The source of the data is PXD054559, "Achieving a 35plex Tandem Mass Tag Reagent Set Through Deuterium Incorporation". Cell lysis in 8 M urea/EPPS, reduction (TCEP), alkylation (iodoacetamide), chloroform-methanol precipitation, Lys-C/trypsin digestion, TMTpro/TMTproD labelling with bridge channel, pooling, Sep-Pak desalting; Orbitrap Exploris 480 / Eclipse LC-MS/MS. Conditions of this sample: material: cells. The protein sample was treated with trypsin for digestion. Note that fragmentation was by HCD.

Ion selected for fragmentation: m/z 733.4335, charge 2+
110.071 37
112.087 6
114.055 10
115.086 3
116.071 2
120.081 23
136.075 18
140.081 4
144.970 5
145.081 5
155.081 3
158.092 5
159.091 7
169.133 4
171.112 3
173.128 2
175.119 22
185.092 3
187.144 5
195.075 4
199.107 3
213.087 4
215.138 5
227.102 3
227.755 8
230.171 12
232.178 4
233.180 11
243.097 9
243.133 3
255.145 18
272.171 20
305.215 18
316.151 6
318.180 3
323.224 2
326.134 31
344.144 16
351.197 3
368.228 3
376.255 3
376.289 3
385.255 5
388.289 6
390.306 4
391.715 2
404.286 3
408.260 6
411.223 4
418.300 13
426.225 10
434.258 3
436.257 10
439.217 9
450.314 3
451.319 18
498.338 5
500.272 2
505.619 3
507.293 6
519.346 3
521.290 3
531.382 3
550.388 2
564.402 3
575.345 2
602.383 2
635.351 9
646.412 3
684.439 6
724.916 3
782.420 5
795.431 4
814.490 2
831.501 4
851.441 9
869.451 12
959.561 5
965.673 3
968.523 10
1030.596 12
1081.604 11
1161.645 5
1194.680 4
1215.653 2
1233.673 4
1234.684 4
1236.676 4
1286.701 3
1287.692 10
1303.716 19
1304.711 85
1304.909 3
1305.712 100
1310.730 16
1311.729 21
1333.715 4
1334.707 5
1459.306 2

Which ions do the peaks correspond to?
[(175.119, "y1 +R"), (272.171, "y2 +P"), (385.255, "y3 +L"), (498.338, "y4 +L"), (684.439, "y6 +SV"), (831.501, "y7 +F"), (959.561, "y8 +Q"), (1030.596, "y9 +A"), (436.257, "b1 +[+304.2071]-M"), (507.293, "b2 +A"), (635.351, "b3 +Q"), (782.420, "b4 +F"), (869.451, "b5 +S"), (968.523, "b6 +V"), (1081.604, "b7 +L"), (1194.680, "b8 +L"), (158.092, "y1-NH3"), (255.145, "y2-NH3"), (368.228, "y3-NH3"), (814.490, "y7-NH3"), (851.441, "b5-H2O"), (408.260, "a1"), (724.916, "precursor-NH3++"), (112.087, "imm(R-NH3)"), (120.081, "imm(F)"), (305.215, "whole tag")]

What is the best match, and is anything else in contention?
[+304.2071]-MAQFSVLLPR (very high)

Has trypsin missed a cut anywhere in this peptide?
Zero.

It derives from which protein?
S-methyl-5'-thioadenosine phosphorylase (MTAP, Q13126), residues 273 to 282.